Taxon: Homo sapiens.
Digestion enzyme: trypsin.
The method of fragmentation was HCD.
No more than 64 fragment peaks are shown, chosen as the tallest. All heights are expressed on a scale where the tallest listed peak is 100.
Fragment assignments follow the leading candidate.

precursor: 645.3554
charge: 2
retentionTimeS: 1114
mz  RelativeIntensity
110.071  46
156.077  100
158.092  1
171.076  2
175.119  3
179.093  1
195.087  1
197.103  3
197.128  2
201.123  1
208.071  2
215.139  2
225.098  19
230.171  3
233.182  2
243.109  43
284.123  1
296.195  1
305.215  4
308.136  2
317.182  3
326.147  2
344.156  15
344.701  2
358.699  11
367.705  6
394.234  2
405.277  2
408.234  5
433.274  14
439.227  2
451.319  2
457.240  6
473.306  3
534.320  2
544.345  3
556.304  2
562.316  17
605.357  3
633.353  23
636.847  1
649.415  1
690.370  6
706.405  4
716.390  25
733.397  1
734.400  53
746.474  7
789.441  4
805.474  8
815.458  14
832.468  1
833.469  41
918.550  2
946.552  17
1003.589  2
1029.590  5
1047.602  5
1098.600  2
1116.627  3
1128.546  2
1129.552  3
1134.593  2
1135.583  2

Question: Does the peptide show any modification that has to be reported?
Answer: Yes - a TMTpro tag on the N-terminus.

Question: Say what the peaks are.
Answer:
156.077: y1
243.109: y2
344.156: y3
457.240: y4
556.304: y5
433.274: b1
562.316: b2
633.353: b3
734.400: b4
833.469: b5
946.552: b6
1047.602: b7
225.098: y2-H2O
326.147: y3-H2O
439.227: y4-H2O
716.390: b4-H2O
815.458: b5-H2O
1029.590: b7-H2O
1116.627: b8-H2O
405.277: a1
534.320: a2
605.357: a3
706.405: a4
805.474: a5
636.847: precursor-NH3^2+
197.128: LT-H2O internal
201.123: TV internal
215.139: LT internal
110.071: imm. H
305.215: tag ion

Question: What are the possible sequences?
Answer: {"(+304.21)-QEATVLTSH": 0.99}

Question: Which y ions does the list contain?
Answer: y1, y2, y3, y4 and y5.

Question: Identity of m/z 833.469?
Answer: The peak at m/z 833.469 comes from b5, that is, the first 5 residues (QEATV), charge 1+.

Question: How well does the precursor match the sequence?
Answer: A theoretical m/z of 645.3547 puts the error at +1.1 ppm.

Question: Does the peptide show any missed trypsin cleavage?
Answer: None present.